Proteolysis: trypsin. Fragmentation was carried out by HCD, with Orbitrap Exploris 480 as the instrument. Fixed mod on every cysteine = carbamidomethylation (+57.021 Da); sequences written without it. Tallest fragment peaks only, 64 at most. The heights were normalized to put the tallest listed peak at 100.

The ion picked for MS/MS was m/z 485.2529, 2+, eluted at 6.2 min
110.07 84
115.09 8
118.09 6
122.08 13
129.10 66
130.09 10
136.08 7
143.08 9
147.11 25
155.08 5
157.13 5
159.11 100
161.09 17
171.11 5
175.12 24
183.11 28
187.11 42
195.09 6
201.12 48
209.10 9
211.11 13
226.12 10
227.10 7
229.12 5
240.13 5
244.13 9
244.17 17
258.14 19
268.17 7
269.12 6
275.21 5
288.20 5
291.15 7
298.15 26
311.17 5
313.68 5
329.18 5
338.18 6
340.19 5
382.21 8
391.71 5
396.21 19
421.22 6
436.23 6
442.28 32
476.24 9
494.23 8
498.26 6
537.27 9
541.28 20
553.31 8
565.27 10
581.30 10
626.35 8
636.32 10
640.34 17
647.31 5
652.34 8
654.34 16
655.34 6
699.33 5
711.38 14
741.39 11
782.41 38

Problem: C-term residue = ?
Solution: That is alanine (A).

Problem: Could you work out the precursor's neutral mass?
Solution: Evaluating 2 × (m/z − 1.00728) gives 968.491 Da.

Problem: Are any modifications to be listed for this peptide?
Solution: No, there is none to report.

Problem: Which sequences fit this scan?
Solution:
* EVDKTVHAA (confidence 0.98)

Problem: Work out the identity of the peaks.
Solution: H immonium 110.07; y2-H2O 143.08; y2 161.09; a2 201.12; b2-H2O 211.11; b2 229.12; y3 298.15; y6(2+) 313.68; int(TVH) 338.18; b7-H2O(2+) 396.21; p-H2O(2+) 476.24; y5 498.26; y6 626.35; b6-H2O 654.34; b6-NH3 655.34; y7 741.39

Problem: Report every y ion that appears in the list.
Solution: y2, y3, y5, y6 and y7.

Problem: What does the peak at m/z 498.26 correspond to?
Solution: The ion at m/z 498.26 is y5, corresponding to the last 5 residues (TVHAA), charge 1+.

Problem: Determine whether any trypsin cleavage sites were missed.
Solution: Number missed: 1, directly after K4.

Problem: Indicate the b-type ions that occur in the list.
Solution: b2.